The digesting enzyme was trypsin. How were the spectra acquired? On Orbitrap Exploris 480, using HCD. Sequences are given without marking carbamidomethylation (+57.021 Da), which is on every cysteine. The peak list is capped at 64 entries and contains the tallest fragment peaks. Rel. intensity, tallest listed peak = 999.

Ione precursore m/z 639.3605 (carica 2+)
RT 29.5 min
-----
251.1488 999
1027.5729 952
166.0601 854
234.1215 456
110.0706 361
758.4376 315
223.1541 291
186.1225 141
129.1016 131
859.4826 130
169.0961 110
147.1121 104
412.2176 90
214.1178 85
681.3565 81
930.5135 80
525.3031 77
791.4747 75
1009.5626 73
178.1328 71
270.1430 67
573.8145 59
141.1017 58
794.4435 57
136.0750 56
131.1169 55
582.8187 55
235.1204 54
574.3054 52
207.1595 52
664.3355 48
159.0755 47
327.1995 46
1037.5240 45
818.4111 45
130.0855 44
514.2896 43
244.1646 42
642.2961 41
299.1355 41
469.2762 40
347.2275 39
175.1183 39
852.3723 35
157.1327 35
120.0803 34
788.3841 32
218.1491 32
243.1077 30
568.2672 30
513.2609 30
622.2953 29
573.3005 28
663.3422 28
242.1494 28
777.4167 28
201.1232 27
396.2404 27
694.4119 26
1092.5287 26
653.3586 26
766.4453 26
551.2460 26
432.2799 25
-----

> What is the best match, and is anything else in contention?
IHPATPSNLLSK - confident, 99%

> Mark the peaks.
b2: 251.1488
y10: 1027.5729
imm(H): 110.0706
y7: 758.4376
a2: 223.1541
y1-H2O: 129.1016
y8: 859.4826
PA internal: 169.0961
y1: 147.1121
PSNL internal: 412.2176
y9: 930.5135
PSNLL internal: 525.3031
y10-H2O: 1009.5626
PAT internal: 270.1430
y11-H2O++: 573.8145
PA-CO internal: 141.1017
y11++: 582.8187
y11-NH3++: 574.3054
b8: 818.4111
y1-NH3: 130.0855
y10++: 514.2896
PSN internal: 299.1355
y3: 347.2275
PATPSN internal: 568.2672
LS internal: 201.1232

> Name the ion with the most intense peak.
m/z 251.1488 is b2: the first 2 residues (IH), charge 1+.